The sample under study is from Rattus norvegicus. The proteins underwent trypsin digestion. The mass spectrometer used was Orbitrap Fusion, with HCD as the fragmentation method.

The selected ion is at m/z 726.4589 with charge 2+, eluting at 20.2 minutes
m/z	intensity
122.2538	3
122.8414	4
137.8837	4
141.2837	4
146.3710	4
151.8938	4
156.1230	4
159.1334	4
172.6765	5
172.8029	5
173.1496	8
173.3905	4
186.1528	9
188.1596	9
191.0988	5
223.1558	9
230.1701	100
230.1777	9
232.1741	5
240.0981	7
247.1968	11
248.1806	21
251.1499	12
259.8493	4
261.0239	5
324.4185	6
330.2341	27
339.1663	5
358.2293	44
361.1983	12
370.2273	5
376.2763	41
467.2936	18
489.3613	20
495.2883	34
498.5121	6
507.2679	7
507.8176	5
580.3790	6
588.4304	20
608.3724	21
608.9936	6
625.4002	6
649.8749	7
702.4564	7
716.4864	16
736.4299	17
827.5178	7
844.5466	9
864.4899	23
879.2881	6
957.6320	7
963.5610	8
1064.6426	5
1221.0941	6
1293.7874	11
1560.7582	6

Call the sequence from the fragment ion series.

A precursor at m/z 726.4589 with charge 2+ means a neutral mass of 1450.903 Da.

y-ion ladder, read starting at the C-terminus, from H2O plus a proton (19.018):
y1 376.2763: +357.2585 = K(+229.16)
y2 489.3613: +113.0850 = L/I
y3 588.4304: +99.0691 = V
y4 716.4864: +128.0560 = Q
y5 844.5466: +128.0602 = Q
y6 957.6320: +113.0854 = L/I
From the last y ion to the intact peptide (MH+): 494.28 = tentatively H + Q, after taking off the terminal +229.16, order unknown

The b-ion series, read from the N-terminus, with a start of 1.007 (one proton):
b1 358.2293: +357.2220 = Q with the terminal +229.16
b2 495.2883: +137.0590 = H
b3 608.3724: +113.0841 = L/I
b4 736.4299: +128.0575 = Q
b5 864.4899: +128.0600 = Q
b6 963.5610: +99.0711 = V
What remains between the final b ion and the whole peptide (MH+, less water)? 470.34 = tentatively K(+229.16) + L/I, order unknown

Calculated mass 1450.903 Da; matched peptide [+229.1629]-QHLQQVLK[+229.1629]. The ladders do not distinguish L from I.

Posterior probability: 99%
Annotated peaks:
230.1701 tag ion
358.2293 b1
376.2763 y1
495.2883 b2
330.2341 a1
864.4899 b5
608.3724 b3
489.3613 y2
588.4304 y3
467.2936 a2
736.4299 b4
716.4864 y4
251.1499 int(HL)
223.1558 int(HL-CO)
844.5466 y5
963.5610 b6
827.5178 y5-NH3
507.2679 int(HLQQ)
957.6320 y6
580.3790 a3